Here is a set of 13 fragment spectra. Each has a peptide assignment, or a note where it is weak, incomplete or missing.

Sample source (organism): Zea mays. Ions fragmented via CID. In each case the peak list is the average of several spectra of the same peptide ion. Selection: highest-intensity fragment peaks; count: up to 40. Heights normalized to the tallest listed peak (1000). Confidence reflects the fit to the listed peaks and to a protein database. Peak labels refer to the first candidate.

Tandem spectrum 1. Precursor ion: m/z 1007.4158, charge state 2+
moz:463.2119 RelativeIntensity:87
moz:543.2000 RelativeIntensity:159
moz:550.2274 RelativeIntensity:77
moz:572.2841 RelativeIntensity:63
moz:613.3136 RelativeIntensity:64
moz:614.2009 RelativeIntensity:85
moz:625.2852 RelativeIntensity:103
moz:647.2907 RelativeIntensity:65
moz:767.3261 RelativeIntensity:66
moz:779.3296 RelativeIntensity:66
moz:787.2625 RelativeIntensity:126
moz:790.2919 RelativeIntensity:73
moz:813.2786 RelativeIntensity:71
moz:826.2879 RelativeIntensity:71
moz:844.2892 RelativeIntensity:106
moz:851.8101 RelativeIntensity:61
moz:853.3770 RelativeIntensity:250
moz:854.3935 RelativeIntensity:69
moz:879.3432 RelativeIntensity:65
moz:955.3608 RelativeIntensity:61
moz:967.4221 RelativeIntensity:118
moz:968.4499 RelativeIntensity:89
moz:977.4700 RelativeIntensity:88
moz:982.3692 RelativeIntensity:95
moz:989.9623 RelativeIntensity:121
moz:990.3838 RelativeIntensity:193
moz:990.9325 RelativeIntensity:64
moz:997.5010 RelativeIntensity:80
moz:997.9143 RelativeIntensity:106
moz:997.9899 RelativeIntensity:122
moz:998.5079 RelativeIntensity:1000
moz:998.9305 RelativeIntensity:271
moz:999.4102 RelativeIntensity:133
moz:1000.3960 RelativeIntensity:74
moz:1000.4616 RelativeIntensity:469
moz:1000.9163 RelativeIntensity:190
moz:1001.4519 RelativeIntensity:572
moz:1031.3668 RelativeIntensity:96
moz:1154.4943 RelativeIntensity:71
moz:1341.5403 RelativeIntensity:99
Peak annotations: 543.20: b5-NH3, 787.26: b7-NH3, 844.29: b8-NH3, 853.38: y7, 854.39: y7 13C, 967.42: y8, 998.93: parent-NH3²⁺
Leading candidate: QESNTDEGWNFQDNAMK [possible]

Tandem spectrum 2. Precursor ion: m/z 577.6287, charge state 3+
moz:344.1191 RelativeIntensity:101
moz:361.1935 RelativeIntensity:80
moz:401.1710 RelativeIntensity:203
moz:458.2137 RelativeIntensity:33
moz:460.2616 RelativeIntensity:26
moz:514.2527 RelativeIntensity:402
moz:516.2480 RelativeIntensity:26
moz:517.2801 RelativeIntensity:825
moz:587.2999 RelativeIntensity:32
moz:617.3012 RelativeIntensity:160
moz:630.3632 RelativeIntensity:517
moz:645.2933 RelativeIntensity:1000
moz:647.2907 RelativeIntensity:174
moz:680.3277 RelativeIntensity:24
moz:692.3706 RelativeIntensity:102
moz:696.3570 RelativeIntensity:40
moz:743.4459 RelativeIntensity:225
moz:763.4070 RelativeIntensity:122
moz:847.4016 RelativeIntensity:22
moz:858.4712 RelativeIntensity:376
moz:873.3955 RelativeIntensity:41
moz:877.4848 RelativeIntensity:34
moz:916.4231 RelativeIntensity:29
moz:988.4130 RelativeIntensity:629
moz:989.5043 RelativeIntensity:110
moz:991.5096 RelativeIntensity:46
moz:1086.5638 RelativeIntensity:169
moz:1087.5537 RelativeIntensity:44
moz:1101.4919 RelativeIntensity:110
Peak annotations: 344.12: int PMD, 361.19: y2, 401.17: b3, 460.26: y3, 514.25: b4, 517.28: y4, 617.30: a5, 630.36: y5, 645.29: b5, 743.45: y6, 858.47: y7, 988.41: b8, 989.50: y8, 1086.56: y9, 1087.55: y9 13C, 1101.49: b9
Leading candidate: REDIMPMDLIGVWR [confident]

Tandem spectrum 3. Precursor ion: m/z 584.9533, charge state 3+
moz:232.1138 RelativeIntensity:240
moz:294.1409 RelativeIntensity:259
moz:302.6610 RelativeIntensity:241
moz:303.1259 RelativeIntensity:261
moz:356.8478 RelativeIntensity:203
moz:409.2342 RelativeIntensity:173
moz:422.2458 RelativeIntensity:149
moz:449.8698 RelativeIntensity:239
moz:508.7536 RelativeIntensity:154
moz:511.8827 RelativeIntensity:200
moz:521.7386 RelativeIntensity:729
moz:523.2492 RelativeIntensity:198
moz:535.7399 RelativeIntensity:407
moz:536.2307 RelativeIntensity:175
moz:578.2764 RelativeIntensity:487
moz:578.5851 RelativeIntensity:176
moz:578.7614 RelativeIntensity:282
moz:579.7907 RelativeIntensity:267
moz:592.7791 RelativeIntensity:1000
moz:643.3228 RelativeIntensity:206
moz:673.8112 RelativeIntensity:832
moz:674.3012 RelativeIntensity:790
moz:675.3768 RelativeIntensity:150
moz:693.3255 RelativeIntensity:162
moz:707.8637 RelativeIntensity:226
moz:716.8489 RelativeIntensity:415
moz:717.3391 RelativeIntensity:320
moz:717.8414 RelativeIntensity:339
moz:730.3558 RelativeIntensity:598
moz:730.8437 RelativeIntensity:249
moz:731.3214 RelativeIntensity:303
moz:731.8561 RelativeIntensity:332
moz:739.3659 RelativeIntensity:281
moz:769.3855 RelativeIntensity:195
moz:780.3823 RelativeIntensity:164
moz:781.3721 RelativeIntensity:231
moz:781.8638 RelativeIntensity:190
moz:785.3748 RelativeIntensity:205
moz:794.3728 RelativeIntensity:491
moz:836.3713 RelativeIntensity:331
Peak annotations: 294.14: y2, 303.13: b3, 535.74: b10²⁺, 673.81: b12²⁺, 674.30: b12²⁺ 13C, 717.34: y12-NH3²⁺, 717.84: y12-NH3²⁺ 13C, 730.36: b13²⁺, 781.37: y13-NH3²⁺, 781.86: y13-NH3²⁺ 13C, 785.37: b14-H2O²⁺, 794.37: b14²⁺, 836.37: b8
Leading candidate: SSQPGHQNPHLYIQF [probable]

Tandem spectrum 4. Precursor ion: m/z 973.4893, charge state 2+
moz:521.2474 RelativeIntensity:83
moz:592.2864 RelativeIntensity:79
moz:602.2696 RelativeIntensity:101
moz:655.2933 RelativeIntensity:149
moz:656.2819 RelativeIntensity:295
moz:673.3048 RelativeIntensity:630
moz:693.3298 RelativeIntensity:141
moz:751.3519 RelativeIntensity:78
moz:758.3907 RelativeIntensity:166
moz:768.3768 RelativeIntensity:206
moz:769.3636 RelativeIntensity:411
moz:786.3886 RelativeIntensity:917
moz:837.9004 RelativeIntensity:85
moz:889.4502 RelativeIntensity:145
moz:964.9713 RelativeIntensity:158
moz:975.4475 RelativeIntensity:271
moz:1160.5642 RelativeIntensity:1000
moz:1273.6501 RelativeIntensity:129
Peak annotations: 521.25: y5, 592.29: y6, 602.27: b6, 655.29: b7-H2O, 656.28: b7-NH3, 673.30: b7, 693.33: y7, 758.39: a8, 768.38: b8-H2O, 769.36: b8-NH3, 786.39: b8, 837.90: y17²⁺, 889.45: y9, 964.97: parent-NH3²⁺, 1160.56: y12, 1273.65: y13
Leading candidate: SAITDNALPSSPVTASEASK [probable]

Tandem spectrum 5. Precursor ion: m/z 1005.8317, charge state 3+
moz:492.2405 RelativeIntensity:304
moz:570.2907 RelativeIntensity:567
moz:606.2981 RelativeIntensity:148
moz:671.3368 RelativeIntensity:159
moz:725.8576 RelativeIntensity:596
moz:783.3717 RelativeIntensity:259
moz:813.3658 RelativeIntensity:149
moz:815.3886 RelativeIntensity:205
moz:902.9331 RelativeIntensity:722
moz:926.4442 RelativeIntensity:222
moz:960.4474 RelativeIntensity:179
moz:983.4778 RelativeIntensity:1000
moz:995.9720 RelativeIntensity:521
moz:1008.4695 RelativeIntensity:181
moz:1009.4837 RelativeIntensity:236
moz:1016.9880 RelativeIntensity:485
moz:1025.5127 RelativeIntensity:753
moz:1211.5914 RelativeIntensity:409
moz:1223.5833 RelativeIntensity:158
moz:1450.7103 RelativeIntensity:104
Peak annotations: 492.24: y10²⁺, 570.29: y5, 606.30: b11²⁺, 671.34: y6, 725.86: y14²⁺, 783.37: b15²⁺, 813.37: b8, 815.39: y8, 902.93: y18²⁺, 926.44: b9, 960.45: b18²⁺, 983.48: y10, 995.97: y19²⁺, 1008.47: b19-NH3²⁺, 1016.99: b19²⁺, 1025.51: b10, 1211.59: b11, 1223.58: b24²⁺, 1450.71: y14
Leading candidate: SHTSTADLLVWPEGAPQELPAGSTPPSNR [probable]

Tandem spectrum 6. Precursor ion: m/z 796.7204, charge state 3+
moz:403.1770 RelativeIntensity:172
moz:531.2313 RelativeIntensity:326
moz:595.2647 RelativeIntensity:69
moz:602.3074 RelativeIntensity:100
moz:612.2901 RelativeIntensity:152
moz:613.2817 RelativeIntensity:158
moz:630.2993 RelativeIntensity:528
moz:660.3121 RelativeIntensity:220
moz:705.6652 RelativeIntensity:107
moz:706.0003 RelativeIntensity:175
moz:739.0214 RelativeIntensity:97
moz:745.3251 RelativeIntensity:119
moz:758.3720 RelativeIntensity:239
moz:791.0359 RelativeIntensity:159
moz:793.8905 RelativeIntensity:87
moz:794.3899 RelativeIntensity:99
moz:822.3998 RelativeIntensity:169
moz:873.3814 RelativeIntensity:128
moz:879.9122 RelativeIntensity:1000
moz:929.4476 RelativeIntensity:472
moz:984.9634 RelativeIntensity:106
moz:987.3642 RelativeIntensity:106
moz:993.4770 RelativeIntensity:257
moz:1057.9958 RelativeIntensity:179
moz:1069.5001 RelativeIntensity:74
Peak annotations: 403.18: b4, 531.23: b5, 602.31: a6, 612.29: b6-H2O, 630.30: b6, 660.31: y11²⁺, 705.67: y19³⁺, 706.00: y19³⁺ 13C, 745.33: b7, 758.37: y13²⁺, 791.04: parent-NH3³⁺, 793.89: y14²⁺, 794.39: y14²⁺ 13C, 822.40: y15²⁺, 873.38: b9, 879.91: y16²⁺, 929.45: y17²⁺, 984.96: y18-NH3²⁺, 993.48: y18²⁺, 1058.00: y19²⁺, 1069.50: b11
Leading candidate: SSVEQVN(+0.98)GAPVPVSDDGWYRPK [probable]

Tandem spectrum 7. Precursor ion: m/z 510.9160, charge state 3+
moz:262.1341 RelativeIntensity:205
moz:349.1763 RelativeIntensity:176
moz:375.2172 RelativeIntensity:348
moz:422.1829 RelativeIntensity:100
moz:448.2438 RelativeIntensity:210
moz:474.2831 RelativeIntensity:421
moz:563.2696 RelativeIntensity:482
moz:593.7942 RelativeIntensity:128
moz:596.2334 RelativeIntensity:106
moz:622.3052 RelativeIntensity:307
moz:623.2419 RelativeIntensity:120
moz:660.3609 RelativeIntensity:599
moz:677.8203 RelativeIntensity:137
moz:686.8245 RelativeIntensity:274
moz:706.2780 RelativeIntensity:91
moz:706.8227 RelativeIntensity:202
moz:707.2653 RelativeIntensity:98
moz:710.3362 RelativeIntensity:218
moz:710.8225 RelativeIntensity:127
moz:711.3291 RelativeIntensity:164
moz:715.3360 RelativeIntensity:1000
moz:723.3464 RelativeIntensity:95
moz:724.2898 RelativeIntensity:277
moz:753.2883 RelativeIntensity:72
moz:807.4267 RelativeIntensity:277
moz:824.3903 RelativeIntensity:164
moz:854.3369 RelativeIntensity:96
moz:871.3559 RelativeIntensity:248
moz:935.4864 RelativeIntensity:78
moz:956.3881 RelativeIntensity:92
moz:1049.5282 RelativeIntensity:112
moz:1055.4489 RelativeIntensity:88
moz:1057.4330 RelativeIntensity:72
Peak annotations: 262.13: y2, 375.22: y3, 474.28: y4, 593.79: y9²⁺, 596.23: b6, 622.31: y10²⁺, 660.36: y5, 677.82: y11-H2O²⁺, 686.82: y11²⁺, 706.28: b7-H2O, 706.82: y12-NH3²⁺, 707.27: b7-NH3, 715.34: y12²⁺, 724.29: b7, 807.43: y6, 854.34: b8-NH3, 871.36: b8, 935.49: y7, 1049.53: y8, 1057.43: b9
Leading candidate: TGEGHNQFWVLDK [confident]

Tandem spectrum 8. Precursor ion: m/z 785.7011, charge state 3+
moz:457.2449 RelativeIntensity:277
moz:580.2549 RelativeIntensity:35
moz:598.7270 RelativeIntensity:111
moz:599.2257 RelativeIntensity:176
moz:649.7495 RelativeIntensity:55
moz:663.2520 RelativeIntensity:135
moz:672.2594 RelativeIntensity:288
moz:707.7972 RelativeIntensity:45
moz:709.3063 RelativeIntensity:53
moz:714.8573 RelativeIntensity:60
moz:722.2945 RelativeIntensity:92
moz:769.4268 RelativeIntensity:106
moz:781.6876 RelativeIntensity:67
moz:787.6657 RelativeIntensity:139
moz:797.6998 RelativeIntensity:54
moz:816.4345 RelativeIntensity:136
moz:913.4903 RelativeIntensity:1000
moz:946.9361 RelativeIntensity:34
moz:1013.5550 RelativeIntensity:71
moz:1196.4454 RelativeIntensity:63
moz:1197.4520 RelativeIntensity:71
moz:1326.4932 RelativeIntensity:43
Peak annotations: 457.24: y9²⁺, 580.25: b4, 598.73: b9²⁺, 663.25: b10-H2O²⁺, 672.26: b10²⁺, 816.43: y8, 913.49: y9, 1196.45: b9, 1197.45: b9 13C, 1326.49: b10-NH3
Leading candidate: QHWQEDEENFVPPVVSASEK [probable]

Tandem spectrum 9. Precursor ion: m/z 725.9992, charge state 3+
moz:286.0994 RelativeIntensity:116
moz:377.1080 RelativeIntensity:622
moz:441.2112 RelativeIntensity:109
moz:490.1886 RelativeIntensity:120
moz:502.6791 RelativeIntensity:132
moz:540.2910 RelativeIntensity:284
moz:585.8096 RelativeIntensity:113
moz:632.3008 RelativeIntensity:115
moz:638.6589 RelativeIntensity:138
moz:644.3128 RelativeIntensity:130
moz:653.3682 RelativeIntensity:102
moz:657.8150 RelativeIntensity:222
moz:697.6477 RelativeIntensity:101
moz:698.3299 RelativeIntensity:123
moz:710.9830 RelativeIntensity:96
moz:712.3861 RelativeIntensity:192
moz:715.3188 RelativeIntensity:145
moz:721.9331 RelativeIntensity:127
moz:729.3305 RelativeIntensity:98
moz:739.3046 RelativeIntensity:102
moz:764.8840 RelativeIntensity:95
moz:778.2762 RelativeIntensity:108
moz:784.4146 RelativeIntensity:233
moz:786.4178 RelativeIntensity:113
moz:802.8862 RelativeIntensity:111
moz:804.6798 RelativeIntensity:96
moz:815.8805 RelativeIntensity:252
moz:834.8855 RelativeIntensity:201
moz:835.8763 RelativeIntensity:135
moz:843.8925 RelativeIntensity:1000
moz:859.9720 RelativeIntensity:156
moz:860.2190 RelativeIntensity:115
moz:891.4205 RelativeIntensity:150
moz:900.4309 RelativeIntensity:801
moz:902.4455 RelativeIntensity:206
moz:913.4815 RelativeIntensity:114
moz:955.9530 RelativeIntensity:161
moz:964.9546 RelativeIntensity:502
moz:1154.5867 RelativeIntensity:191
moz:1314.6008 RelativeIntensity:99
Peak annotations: 377.11: b3, 441.21: y3, 490.19: b4, 540.29: y4, 653.37: y5, 657.82: y10²⁺, 715.32: y11²⁺, 729.33: b7-H2O, 784.41: y6, 834.89: y14-H2O²⁺, 843.89: y14²⁺, 891.42: y15-H2O²⁺, 900.43: y15²⁺, 955.95: y16-H2O²⁺, 964.95: y16²⁺, 1154.59: y9, 1314.60: y10
Leading candidate: SC(+57.02)ELGSLDC(+57.02)LEQMIVHER [confident]

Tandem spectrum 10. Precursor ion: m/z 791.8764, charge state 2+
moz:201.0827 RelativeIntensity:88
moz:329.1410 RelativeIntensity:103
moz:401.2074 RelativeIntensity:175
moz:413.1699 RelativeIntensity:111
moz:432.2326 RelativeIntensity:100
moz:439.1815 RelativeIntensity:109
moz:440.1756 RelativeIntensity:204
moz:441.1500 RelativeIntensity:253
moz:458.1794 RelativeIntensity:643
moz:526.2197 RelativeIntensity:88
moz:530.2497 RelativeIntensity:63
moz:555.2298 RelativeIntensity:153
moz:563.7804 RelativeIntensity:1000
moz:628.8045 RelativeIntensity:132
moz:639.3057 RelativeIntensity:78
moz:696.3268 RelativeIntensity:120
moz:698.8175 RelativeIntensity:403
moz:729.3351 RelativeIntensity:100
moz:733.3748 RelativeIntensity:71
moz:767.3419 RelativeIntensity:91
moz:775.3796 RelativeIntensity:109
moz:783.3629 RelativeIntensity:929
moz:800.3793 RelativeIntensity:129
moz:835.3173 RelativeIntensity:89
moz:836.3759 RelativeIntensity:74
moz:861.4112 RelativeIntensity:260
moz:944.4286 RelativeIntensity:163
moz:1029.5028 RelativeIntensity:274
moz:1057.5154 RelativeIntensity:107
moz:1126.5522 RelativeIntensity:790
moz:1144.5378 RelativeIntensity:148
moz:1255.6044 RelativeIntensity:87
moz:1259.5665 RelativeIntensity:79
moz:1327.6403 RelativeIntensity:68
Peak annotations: 201.08: int AE, 329.14: int QAE, 401.21: y3, 439.18: b4, 526.22: b5, 530.25: y4, 563.78: y11-H2O²⁺, 639.31: b6, 696.33: b7, 698.82: y13²⁺, 729.34: y6, 783.36: b8, 800.38: y7, 836.38: b9-H2O, 944.43: y9, 1057.52: y10, 1126.55: y11-H2O, 1144.54: y11, 1259.57: y12
Leading candidate: SVHDSLGSAQAEPER [confident]

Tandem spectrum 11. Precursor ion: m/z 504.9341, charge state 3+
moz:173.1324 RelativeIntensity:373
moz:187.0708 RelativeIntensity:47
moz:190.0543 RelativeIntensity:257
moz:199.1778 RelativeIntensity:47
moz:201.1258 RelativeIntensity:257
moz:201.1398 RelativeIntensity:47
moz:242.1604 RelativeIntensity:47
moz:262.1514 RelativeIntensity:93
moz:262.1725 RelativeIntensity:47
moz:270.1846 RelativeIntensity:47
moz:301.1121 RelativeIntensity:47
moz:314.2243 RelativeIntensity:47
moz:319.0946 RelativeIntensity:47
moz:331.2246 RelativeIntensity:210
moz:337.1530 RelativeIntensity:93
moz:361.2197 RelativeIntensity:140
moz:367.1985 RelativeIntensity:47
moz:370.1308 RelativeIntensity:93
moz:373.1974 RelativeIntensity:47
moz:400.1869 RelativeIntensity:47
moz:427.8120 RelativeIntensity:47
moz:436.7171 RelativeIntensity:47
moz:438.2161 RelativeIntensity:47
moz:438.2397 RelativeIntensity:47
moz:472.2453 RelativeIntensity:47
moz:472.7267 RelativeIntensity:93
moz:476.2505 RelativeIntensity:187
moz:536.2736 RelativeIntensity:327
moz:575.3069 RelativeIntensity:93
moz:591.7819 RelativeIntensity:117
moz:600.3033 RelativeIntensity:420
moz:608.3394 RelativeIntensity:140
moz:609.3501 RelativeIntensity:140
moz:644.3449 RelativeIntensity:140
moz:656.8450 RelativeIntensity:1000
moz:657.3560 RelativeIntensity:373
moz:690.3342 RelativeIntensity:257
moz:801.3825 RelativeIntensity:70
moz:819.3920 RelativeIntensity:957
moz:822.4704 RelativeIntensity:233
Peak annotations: 173.13: a2, 201.13: b2, 331.22: y2, 436.72: y7²⁺, 438.24: y11³⁺, 472.25: y8²⁺, 536.27: y9²⁺, 591.78: y10-NH3²⁺, 600.30: y10²⁺, 644.34: y5, 656.85: y11²⁺, 657.36: y11²⁺ 13C
Leading candidate: SLLQQANNTPDRR [confident]

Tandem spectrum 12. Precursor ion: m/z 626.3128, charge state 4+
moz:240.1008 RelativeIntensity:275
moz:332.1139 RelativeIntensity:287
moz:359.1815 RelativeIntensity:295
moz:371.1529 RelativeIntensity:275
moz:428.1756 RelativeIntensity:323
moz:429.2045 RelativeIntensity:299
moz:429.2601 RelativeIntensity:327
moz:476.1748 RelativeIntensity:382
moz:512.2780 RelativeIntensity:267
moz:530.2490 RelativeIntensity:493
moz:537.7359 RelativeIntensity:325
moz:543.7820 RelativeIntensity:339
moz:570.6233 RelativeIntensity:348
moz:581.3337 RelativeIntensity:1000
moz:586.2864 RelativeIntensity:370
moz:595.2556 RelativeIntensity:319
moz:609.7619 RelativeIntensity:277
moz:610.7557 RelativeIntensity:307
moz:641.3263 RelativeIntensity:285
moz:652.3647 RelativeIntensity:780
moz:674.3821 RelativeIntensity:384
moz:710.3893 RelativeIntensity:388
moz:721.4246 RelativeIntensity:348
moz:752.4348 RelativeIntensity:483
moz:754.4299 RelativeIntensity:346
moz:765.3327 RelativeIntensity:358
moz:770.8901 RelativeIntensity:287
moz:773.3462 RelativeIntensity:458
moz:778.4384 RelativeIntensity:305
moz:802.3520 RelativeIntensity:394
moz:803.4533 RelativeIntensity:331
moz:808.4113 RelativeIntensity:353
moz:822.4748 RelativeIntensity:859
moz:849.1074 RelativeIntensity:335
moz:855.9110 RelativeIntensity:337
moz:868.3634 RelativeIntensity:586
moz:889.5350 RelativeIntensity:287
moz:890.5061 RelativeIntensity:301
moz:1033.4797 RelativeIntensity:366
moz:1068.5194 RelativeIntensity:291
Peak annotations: 476.17: int MENT, 581.33: b5, 652.36: b6, 822.47: b8, 1033.48: y9
Leading candidate: RPDVIAVAMENTTASFSEHLDAK [possible]

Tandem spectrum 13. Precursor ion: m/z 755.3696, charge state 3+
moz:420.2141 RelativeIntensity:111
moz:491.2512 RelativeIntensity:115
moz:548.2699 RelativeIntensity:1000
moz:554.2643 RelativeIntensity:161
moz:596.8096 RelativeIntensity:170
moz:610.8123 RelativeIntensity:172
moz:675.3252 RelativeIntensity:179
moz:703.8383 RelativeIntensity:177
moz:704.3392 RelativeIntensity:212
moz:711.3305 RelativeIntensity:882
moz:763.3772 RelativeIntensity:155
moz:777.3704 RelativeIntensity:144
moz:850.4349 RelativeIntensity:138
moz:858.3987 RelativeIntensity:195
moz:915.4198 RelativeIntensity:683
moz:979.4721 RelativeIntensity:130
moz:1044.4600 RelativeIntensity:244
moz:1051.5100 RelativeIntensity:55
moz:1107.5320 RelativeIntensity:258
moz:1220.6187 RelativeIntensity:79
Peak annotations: 420.21: y4, 491.25: y5, 548.27: y6, 554.26: b11²⁺, 610.81: b12²⁺, 675.33: b13²⁺, 703.84: b14²⁺, 704.34: b14²⁺ 13C, 711.33: y7, 777.37: b15²⁺, 850.43: b8, 858.40: y8, 915.42: y9, 979.47: b9, 1044.46: y10, 1107.53: b11, 1220.62: b12
Leading candidate: SIDGNHLLEAGLEGFYGASSAR [probable]